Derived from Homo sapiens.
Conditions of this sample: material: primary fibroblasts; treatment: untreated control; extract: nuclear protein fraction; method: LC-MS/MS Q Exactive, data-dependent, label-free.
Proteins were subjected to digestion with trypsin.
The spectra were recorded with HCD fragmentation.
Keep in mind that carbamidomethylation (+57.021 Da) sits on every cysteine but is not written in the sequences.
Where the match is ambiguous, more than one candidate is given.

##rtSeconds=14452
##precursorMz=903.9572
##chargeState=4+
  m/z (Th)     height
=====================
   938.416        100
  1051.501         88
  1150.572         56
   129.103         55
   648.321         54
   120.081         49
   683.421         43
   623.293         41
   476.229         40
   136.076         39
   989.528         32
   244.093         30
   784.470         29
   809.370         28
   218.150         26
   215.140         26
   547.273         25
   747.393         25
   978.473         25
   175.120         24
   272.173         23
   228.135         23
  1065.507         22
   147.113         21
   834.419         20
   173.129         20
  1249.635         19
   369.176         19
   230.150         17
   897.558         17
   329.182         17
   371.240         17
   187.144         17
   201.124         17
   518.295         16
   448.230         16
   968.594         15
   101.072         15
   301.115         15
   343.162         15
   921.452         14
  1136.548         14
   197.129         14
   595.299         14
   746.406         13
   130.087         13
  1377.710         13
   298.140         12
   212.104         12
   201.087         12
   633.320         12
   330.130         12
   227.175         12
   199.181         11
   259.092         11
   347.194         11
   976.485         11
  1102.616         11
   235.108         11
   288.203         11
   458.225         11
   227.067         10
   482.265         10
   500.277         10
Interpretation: (-17.03)-QLNHFWEIVVQDGITLITKEEASGSSVTAEEAK
Confidence: 99%
PTMs: cyclisation to pyroglutamate on the N-terminus
Elemental formula: C160H250N40O55
Precursor mass error: +0.0 ppm
Share of listed intensity explained: 72%
Backbone bonds with an ion: 19 of 32
From protein: X-ray repair cross-complementing protein 5 (XRCC5, P13010)
Protein positions: 670-702
Protein's organism: Homo sapiens
Neutral mass: 3611.800 Da
Order taken from the database: Q1-H4, D12-E21, A29-E30
Peaks accounted for:
- 938.416: b7
- 1051.501: b8
- 1150.572: b9
- 129.103: y1-H2O
- 648.321: y6
- 120.081: Imm-F
- 623.293: b5
- 476.229: b4
- 244.093: internal-QD
- 809.370: b6
- 218.150: y2
- 215.140: internal-IT
- 547.273: y5
- 747.393: y7
- 978.473: y10
- 228.135: internal-LN
- 1065.507: y11
- 147.113: y1
- 834.419: y8
- 1249.635: b10
- 230.150: internal-TK
- 329.182: y3-H2O
- 187.144: internal-IT-CO
- 201.124: y2-NH3
- 448.230: a4
- 101.072: Imm-Q
- 301.115: internal-QDG
- 343.162: internal-VQD
- 921.452: y9
- 1136.548: y12
- 197.129: a2
- 595.299: a5
- 130.087: y1-NH3
- 1377.710: b11
- 201.087: internal-EA
- 330.130: internal-EEA
- 227.175: internal-LI
- 199.181: internal-LI-CO
- 259.092: internal-EE
- 347.194: y3
- 458.225: y4-H2O